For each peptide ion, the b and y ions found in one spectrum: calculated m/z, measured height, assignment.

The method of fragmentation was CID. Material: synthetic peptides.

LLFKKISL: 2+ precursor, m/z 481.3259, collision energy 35
219.134 (130) <y2>
227.175 (270) <b2>
294.708 (10) <y5²⁺>
332.218 (20) <y3>
368.242 (679) <y6²⁺>
372.263 (30) <b6²⁺>
374.244 (40) <b3>
415.779 (250) <b7²⁺>
424.784 (859) <y7²⁺>
460.313 (150) <y4>
588.408 (220) <y5>
630.434 (60) <b5>
735.476 (999) <y6>
743.518 (150) <b6>
830.550 (60) <b7>
848.560 (90) <y7>

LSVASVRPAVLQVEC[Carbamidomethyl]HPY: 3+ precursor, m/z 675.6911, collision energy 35
201.123 (20) <b2>
279.134 (30) <y2>
300.192 (20) <b3>
353.137 (20) <y5²⁺>
357.219 (10) <b7²⁺>
371.229 (50) <b4>
402.671 (40) <y6²⁺>
416.193 (30) <y3>
441.264 (20) <b9²⁺>
458.261 (80) <b5>
466.700 (60) <y7²⁺>
490.798 (70) <b10²⁺>
523.242 (70) <y8²⁺>
547.340 (140) <b11²⁺>
557.329 (30) <b6>
572.776 (30) <y9²⁺>
576.224 (150) <y4>
608.295 (10) <y10²⁺>
611.369 (330) <b12²⁺>
656.821 (240) <y11²⁺>
660.904 (220) <b13²⁺>
705.266 (300) <y5>
713.430 (90) <b7>
725.425 (90) <b14²⁺>
734.872 (180) <y12²⁺>
784.406 (250) <y13²⁺>
804.334 (300) <y6>
805.440 (140) <b15²⁺>
827.922 (779) <y14²⁺>
863.441 (999) <y15²⁺>
873.970 (40) <b16²⁺>
881.520 (30) <b9>
912.975 (749) <y16²⁺>
922.496 (20) <b17²⁺>
932.393 (140) <y7>
956.491 (180) <y17²⁺>
980.589 (130) <b10>
1045.477 (40) <y8>
1093.673 (60) <b11>
1221.731 (20) <b12>

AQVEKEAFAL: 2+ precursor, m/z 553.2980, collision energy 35
200.103 (260) <b2>
203.139 (220) <y2>
278.658 (30) <b5²⁺>
299.171 (130) <b3>
339.695 (10) <y6²⁺>
350.207 (110) <y3>
378.698 (20) <b7²⁺>
404.216 (20) <y7²⁺>
421.245 (40) <y4>
428.214 (130) <b4>
452.232 (230) <b8²⁺>
453.750 (100) <y8²⁺>
487.751 (919) <b9²⁺>
517.779 (150) <y9²⁺>
678.382 (140) <y6>
685.352 (50) <b6>
756.389 (300) <b7>
807.425 (420) <y7>
903.457 (669) <b8>
906.493 (999) <y8>
974.494 (300) <b9>

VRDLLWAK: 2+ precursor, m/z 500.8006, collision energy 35
147.113 (80) <y1>
218.150 (270) <y2>
242.648 (40) <b4²⁺>
256.177 (50) <b2>
299.190 (20) <b5²⁺>
371.204 (190) <b3>
392.229 (60) <b6²⁺>
404.229 (230) <y3>
427.748 (60) <b7²⁺>
451.266 (30) <y7²⁺>
484.288 (120) <b4>
517.313 (40) <y4>
597.372 (490) <b5>
630.397 (190) <y5>
745.424 (170) <y6>
783.451 (699) <b6>
854.488 (999) <b7>

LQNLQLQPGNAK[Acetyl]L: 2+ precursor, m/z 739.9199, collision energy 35
302.207 (10) <y2>
356.193 (10) <b3>
469.277 (20) <b4>
597.336 (40) <b5>
641.362 (999) <y6>
674.373 (60) <b12²⁺>
710.420 (170) <b6>
769.420 (180) <y7>
838.478 (729) <b7>
882.504 (60) <y8>
1010.563 (40) <y9>
1106.595 (20) <b10>
1177.632 (30) <b11>

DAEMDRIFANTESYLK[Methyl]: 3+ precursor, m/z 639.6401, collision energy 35
187.071 (100) <b2>
274.213 (40) <y2>
316.114 (260) <b3>
359.645 (50) <b6²⁺>
377.703 (50) <y6²⁺>
416.187 (90) <b7²⁺>
434.724 (100) <y7²⁺>
437.276 (70) <y3>
447.154 (100) <b4>
470.243 (70) <y8²⁺>
489.721 (559) <b8²⁺>
524.308 (390) <y4>
525.240 (869) <b9²⁺>
543.777 (320) <y9²⁺>
562.181 (50) <b5>
582.261 (290) <b10²⁺>
600.319 (50) <y10²⁺>
632.785 (220) <b11²⁺>
653.350 (500) <y5>
678.370 (80) <y11²⁺>
697.306 (190) <b12²⁺>
718.282 (150) <b6>
735.883 (519) <y12²⁺>
740.822 (40) <b13²⁺>
754.398 (280) <y6>
801.403 (939) <y13²⁺>
822.354 (30) <b14²⁺>
831.367 (559) <b7>
865.925 (999) <y14²⁺>
868.441 (440) <y7>
878.896 (200) <b15²⁺>
939.478 (350) <y8>
978.435 (330) <b8>
1049.472 (280) <b9>
1086.547 (100) <y9>
1163.515 (80) <b10>
1199.631 (10) <y10>

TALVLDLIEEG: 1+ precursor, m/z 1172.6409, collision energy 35
498.329 (30) <b5>
613.356 (80) <b6>
726.440 (290) <b7>
788.404 (20) <y7>
839.524 (490) <b8>
887.472 (20) <y8>
968.566 (410) <b9>
1000.556 (20) <y9>
1097.609 (999) <b10>

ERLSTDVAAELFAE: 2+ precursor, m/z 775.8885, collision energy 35
219.098 (30) <y2>
286.151 (40) <b2>
366.166 (200) <y3>
399.235 (30) <b3>
401.209 (40) <b7²⁺>
472.246 (40) <b9²⁺>
479.250 (210) <y4>
486.267 (60) <b4>
536.767 (150) <b10²⁺>
587.315 (110) <b5>
593.309 (390) <b11²⁺>
608.293 (300) <y5>
666.843 (559) <b12²⁺>
679.330 (340) <y6>
702.342 (999) <b6>
711.367 (100) <y13²⁺>
750.367 (290) <y7>
801.410 (350) <b7>
849.435 (80) <y8>
872.447 (290) <b8>
943.484 (410) <b9>
964.462 (50) <y9>
1065.510 (30) <y10>
1072.527 (569) <b10>
1152.542 (10) <y11>
1185.611 (679) <b11>
1265.626 (30) <y12>
1332.679 (280) <b12>
1403.717 (50) <b13>

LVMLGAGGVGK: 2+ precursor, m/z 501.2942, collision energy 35
204.134 (40) <y2>
213.160 (260) <b2>
344.200 (170) <b3>
360.224 (30) <y4>
395.218 (230) <y9²⁺>
417.246 (100) <y5>
444.752 (10) <y10²⁺>
457.284 (270) <b4>
488.283 (90) <y6>
514.306 (40) <b5>
545.304 (649) <y7>
585.343 (70) <b6>
642.364 (30) <b7>
658.388 (290) <y8>
699.386 (10) <b8>
789.429 (999) <y9>
798.454 (90) <b9>
855.476 (30) <b10>
888.497 (20) <y10>

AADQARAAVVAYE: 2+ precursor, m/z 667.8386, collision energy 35
311.124 (400) <y2>
382.161 (320) <y3>
427.728 (30) <b9²⁺>
457.204 (10) <b5>
477.262 (180) <b10²⁺>
481.229 (330) <y4>
512.780 (549) <b11²⁺>
539.288 (20) <y10²⁺>
580.298 (170) <y5>
594.312 (959) <b12²⁺>
596.801 (30) <y11²⁺>
613.305 (50) <b6>
632.320 (30) <y12²⁺>
651.335 (60) <y6>
684.342 (40) <b7>
722.372 (20) <y7>
755.379 (150) <b8>
854.448 (619) <b9>
878.473 (20) <y8>
949.510 (10) <y9>
953.516 (999) <b10>
1024.553 (649) <b11>
1187.617 (20) <b12>

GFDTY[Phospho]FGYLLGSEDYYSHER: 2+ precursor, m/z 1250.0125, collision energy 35
441.220 (40) <y3>
528.253 (230) <y4>
621.755 (20) <y10²⁺>
664.201 (30) <b5>
691.316 (260) <y5>
811.270 (70) <b6>
816.370 (10) <y13²⁺>
844.881 (70) <y14²⁺>
854.379 (999) <y6>
868.291 (60) <b7>
918.415 (50) <y15²⁺>
969.406 (350) <y7>
1031.355 (180) <b8>
1039.930 (80) <y16²⁺>
1090.454 (889) <y17²⁺>
1098.449 (260) <y8>
1144.439 (170) <b9>
1147.968 (210) <y18²⁺>
1162.957 (60) <b19²⁺>
1185.481 (509) <y9>
1221.502 (130) <y19²⁺>
1242.502 (649) <y10>
1257.523 (20) <b10>
1314.544 (60) <b11>
1355.586 (979) <y11>
1401.576 (10) <b12>
1468.670 (729) <y12>
1530.619 (70) <b13>
1631.734 (140) <y13>
1645.646 (140) <b14>
1688.755 (380) <y14>
1808.709 (30) <b15>
1835.823 (250) <y15>
1971.772 (100) <b16>

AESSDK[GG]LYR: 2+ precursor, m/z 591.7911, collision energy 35
175.119 (80) <y1>
201.087 (180) <b2>
288.119 (80) <b3>
338.182 (450) <y2>
347.206 (30) <y4²⁺>
375.151 (20) <b4>
404.719 (50) <y5²⁺>
448.235 (70) <y6²⁺>
451.266 (280) <y3>
490.178 (220) <b5>
491.751 (999) <y7²⁺>
556.273 (220) <y8²⁺>
693.404 (370) <y4>
732.316 (120) <b6>
808.431 (420) <y5>
845.400 (240) <b7>
895.463 (330) <y6>
982.495 (549) <y7>
1008.463 (170) <b8>

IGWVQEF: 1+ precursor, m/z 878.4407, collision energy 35
295.129 (30) <y2>
357.192 (100) <b3>
423.187 (150) <y3>
456.261 (80) <b4>
522.256 (80) <y4>
584.319 (210) <b5>
708.335 (80) <y5>
713.362 (999) <b6>
765.357 (20) <y6>